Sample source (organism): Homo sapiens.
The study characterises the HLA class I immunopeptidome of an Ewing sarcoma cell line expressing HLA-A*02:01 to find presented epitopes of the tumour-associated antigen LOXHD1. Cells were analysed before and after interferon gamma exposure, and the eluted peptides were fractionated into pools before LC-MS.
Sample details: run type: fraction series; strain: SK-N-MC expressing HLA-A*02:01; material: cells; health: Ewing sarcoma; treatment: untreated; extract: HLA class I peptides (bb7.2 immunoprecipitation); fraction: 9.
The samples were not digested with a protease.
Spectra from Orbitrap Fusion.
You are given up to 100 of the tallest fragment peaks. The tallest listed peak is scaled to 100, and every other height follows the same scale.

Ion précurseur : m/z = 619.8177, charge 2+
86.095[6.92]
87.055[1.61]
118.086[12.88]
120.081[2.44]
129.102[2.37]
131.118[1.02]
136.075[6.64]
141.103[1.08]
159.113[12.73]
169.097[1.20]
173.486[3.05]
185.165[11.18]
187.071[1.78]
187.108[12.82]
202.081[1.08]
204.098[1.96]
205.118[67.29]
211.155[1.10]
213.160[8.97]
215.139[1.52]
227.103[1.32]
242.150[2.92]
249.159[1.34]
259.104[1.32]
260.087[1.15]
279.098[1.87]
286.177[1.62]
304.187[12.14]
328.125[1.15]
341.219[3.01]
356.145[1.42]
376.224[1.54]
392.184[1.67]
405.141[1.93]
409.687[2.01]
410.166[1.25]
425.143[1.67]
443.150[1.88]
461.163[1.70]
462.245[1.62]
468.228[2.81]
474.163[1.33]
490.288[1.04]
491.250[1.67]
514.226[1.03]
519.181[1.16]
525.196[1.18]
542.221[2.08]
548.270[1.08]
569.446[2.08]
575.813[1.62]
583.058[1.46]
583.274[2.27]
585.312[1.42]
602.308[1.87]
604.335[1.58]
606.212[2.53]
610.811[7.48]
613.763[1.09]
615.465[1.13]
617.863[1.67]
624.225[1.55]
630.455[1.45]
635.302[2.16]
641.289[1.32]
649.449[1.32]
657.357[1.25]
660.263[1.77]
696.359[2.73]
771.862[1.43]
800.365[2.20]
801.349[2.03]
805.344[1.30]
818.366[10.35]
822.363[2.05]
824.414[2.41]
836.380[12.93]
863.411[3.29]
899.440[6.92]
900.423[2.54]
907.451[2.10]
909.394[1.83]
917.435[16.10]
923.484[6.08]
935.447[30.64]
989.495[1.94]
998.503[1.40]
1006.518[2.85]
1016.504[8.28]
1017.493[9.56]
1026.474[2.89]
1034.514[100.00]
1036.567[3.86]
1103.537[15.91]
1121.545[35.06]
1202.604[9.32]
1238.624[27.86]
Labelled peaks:
mz,ion
86.095,immonium L/I
87.055,immonium N
118.086,y1+
136.075,immonium Y
185.165,a2+
187.108,y2-H2O+
202.081,internal SN
205.118,y2+
213.160,b2+
259.104,internal GSN
260.087,internal DGS
279.098,internal YD
286.177,y3-H2O+
304.187,y3+
376.224,b3+
392.184,internal LYD
490.288,y5+
491.250,b4+
548.270,b5+
604.335,y6+
610.811,precursor-H2O++
635.302,b6+
818.366,b8-H2O+
836.380,b8+
863.411,y9+
907.451,a9+
917.435,b9-H2O+
935.447,b9+
1006.518,a10+
1016.504,b10-H2O+
1017.493,b10-NH3+
1026.474,y10+
1034.514,b10+
1103.537,b11-H2O+
1121.545,b11+
1238.624,precursor+
ID: VLYDGSNSVVSV (99%)
Mods: none | Chemical formula: C54H87N13O20 | Explained intensity: 76% | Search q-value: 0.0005 | Precursor neutral mass: 1237.621 Da
Probable co-eluting peptide: LQVPEEQVLNA [z=2] - y2+ 204.098, b2+ 242.150, b3+ 341.219, b6+ 696.359, b7+ 824.414, b8+ 923.484, b9+ 1036.567